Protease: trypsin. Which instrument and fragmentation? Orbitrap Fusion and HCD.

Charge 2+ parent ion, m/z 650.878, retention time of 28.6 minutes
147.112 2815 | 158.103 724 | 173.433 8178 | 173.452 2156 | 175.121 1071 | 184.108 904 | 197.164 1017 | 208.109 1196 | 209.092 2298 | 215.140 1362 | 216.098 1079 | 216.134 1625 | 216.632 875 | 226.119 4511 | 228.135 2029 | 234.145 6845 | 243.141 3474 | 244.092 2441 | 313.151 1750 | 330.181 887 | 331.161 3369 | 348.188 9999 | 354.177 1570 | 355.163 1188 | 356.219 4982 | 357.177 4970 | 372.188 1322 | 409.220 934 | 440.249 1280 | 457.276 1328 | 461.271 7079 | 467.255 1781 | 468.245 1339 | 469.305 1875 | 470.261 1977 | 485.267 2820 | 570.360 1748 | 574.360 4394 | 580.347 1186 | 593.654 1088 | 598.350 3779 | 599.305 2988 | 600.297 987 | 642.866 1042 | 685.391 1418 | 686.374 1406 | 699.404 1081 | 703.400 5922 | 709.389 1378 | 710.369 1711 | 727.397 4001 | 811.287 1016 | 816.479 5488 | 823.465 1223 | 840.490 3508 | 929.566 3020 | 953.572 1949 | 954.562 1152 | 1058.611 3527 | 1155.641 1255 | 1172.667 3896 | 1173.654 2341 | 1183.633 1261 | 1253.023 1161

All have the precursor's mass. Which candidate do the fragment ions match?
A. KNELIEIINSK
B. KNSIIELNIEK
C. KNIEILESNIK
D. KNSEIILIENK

A, peptide KNELIEIINSK. b and y ion matches: 17 for A, 6 for B, 11 for C and 6 for D.

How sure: firm, 99%
Peak assignments: 147.112 -> y1, 216.098 -> NE-CO internal, 216.134 -> y2-H2O, 226.119 -> b2-NH3, 228.135 -> IN internal, 234.145 -> y2, 243.141 -> b2, 244.092 -> NE internal, 330.181 -> y3-H2O, 331.161 -> y3-NH3, 348.188 -> y3, 354.177 -> b3-H2O, 355.163 -> b3-NH3, 356.219 -> ELI internal, 357.177 -> NEL internal, 372.188 -> b3, 457.276 -> a4, 461.271 -> y4, 467.255 -> b4-H2O, 468.245 -> b4-NH3, 469.305 -> LIEI internal, 470.261 -> NELI internal, 485.267 -> b4, 570.360 -> a5, 574.360 -> y5, 580.347 -> b5-H2O, 598.350 -> b5, 685.391 -> y6-H2O, 686.374 -> y6-NH3, 699.404 -> a6, 703.400 -> y6, 709.389 -> b6-H2O, 710.369 -> b6-NH3, 727.397 -> b6, 816.479 -> y7, 823.465 -> b7-NH3, 840.490 -> b7, 929.566 -> y8, 953.572 -> b8, 1058.611 -> y9, 1155.641 -> y10-NH3, 1172.667 -> y10